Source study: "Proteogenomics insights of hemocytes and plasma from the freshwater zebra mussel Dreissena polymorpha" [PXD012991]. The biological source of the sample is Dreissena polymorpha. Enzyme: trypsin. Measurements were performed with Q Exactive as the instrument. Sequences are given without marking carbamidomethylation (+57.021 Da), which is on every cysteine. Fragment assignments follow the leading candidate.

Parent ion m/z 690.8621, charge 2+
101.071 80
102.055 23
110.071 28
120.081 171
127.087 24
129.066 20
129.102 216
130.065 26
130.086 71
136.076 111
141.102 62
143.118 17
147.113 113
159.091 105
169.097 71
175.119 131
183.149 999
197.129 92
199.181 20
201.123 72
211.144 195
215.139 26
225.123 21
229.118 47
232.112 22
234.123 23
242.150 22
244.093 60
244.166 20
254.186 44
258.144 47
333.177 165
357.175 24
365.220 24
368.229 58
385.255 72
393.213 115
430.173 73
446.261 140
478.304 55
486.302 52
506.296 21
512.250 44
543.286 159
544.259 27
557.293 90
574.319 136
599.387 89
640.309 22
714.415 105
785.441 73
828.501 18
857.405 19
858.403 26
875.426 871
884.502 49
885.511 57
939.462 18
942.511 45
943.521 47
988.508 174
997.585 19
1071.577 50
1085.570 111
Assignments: 147.113 -> y(1) +K | 333.177 -> y(3) +GE | 446.261 -> y(4) +L | 574.319 -> y(5) +Q | 875.426 -> y(7) +WD | 988.508 -> y(8) +I | 1085.570 -> y(9) +P | 543.286 -> y(9)++ | 225.123 -> b(2) +[Gln->pyro-Glu]-QI | 393.213 -> b(4) +AP | 506.296 -> b(5) +I | 129.102 -> y(1)-H2O | 130.086 -> y(1)-NH3 | 258.144 -> y(2)-H2O | 557.293 -> y(5)-NH3 | 858.403 -> y(7)-NH3 | 197.129 -> a(2) | 365.220 -> a(4) | 478.304 -> a(5) | 141.102 -> int(AP-CO) | 169.097 -> int(AP) | 183.149 -> int(PI-CO) | 211.144 -> int(PI) | 242.150 -> int(QL) | 244.093 -> int(DQ) | 357.175 -> int(DQL) | 430.173 -> int(WDQ) | 512.250 -> int(PIWD) | 640.309 -> int(PIWDQ) | 101.071 -> Q immonium | 102.055 -> E immonium | 159.091 -> W immonium
Best match: [Gln->pyro-Glu]-QIAPIWDQLGEK
How sure: high
Modified residues: cyclisation to pyroglutamate on the N-terminus; Chemical formula: C64H97N15O19; Backbone bonds with an ion: 8 of 11; Source protein: Protein disulfide-isomerase (DPMN_032325, A0A9D4M3R1); Species: Dreissena polymorpha; Neutral mass: 1379.710 Da; Residues the ladder does not order: Q1-I2, W6-D7, G10-E11